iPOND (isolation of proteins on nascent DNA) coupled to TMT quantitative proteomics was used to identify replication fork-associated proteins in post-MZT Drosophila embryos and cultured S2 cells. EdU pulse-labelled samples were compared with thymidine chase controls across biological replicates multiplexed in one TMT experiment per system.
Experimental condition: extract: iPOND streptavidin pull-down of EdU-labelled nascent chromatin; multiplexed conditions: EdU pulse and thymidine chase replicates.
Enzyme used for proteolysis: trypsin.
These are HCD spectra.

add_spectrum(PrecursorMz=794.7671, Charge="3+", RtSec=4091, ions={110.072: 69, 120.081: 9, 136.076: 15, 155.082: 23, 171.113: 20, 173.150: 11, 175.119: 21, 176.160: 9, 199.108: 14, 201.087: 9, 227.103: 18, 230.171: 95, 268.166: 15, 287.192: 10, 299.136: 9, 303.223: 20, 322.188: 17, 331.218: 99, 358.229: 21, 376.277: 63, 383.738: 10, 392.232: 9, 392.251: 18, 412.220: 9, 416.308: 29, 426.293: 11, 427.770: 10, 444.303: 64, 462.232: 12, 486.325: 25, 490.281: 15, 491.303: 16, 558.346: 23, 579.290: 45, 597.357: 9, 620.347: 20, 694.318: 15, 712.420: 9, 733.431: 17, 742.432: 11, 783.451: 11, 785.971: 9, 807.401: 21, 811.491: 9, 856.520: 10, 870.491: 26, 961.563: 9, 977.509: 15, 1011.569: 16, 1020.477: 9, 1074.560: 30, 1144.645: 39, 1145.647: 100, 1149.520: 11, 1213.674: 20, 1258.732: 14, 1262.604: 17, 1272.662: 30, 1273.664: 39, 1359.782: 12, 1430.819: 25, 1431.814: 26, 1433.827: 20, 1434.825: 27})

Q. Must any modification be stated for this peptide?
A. Affirmative: a TMT 6/10/11-plex tag on K2.

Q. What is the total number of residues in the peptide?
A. It has 20 residues.

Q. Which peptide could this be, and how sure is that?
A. QK[TMT6plex]PEVAEVPTPGILDAGEFR
Confidence: 0.99

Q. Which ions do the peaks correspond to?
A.
m/z 120.08: immonium F
m/z 175.12: y1
m/z 230.17: intact tag
m/z 322.19: y2
m/z 486.33: b2
m/z 579.29: y5
m/z 694.32: y6
m/z 712.42: b4
m/z 807.40: y7
m/z 811.49: b5
m/z 977.51: y9
m/z 1011.57: b7
m/z 1074.56: y10
m/z 1272.66: y12
m/z 1273.66: y12 iso1

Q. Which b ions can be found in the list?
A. b2, b4, b5 and b7.

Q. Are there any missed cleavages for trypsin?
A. Missed sites: 0.

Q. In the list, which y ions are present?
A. y1, y2, y5, y6, y7, y9, y10 and y12.

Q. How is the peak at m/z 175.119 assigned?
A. The ion y1 accounts for m/z 175.119: the last residue (R), charge 1+.